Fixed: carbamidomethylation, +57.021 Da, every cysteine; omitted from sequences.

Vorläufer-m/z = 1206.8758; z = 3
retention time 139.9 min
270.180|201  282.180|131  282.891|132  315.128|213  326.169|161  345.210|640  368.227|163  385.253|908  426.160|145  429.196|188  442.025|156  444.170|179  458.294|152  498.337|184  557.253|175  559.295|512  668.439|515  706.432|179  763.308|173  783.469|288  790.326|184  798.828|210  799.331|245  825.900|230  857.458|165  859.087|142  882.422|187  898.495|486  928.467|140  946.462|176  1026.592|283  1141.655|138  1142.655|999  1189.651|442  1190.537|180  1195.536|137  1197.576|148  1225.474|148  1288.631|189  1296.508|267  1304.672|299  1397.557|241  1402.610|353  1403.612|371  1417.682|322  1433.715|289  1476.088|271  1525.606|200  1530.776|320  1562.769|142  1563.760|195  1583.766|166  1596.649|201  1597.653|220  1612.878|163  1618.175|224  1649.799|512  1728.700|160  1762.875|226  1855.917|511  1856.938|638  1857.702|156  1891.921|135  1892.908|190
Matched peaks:
* 385.253 = y3 +PLR
* 498.337 = y4 +I
* 668.439 = y6 +GL
* 783.469 = y7 +D
* 898.495 = y8 +D
* 1026.592 = y9 +K
* 1189.651 = y10 +Y
* 1304.672 = y11 +D
* 1433.715 = y12 +E
* 1562.769 = y13 +E
* 1649.799 = y14 +S
* 1762.875 = y15 +L
* 1891.921 = y16 +E
* 946.462 = y16++
* 1197.576 = y21++
* 1225.474 = b11
* 1296.508 = b12 +A
* 1397.557 = b13 +T
* 1525.606 = b14 +Q
* 763.308 = b14++
* 1596.649 = b15 +A
* 798.828 = b15++
* 1476.088 = b26++
* 368.227 = y3-NH3
* 799.331 = b15++ 13C
* 1563.760 = y13 13C
* 1597.653 = b15 13C
Candidate: SMGFDDAERSEATQAMELSEEDYKDDGLIPLR (confidence 99%)
Modified residues: none
Chemical formula: C151H236N40O59S2
Monoisotopic mass: 3617.6138 Da
Intensity explained: 45%
Cleavages seen: 18 of 31
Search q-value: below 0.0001
Observed mass: 3617.606 Da
Likely co-fragmented peptide: IEGEQPEVLEEDNLDLMLPTK [z=2] - y3 345.210, b4 429.196, y4 458.294, b5 557.253, y11 1288.631, y12 1417.682, y16 1855.917

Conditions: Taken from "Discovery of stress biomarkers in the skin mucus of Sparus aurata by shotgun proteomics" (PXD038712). The sample material stems from Sparus aurata. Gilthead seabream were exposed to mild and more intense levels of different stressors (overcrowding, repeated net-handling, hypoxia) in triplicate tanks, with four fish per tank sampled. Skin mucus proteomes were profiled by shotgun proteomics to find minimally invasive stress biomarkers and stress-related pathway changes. Experimental condition: material: skin mucus; treatment: hypoxia. The protease here was trypsin. Tandem mass spectra were obtained on Q Exactive.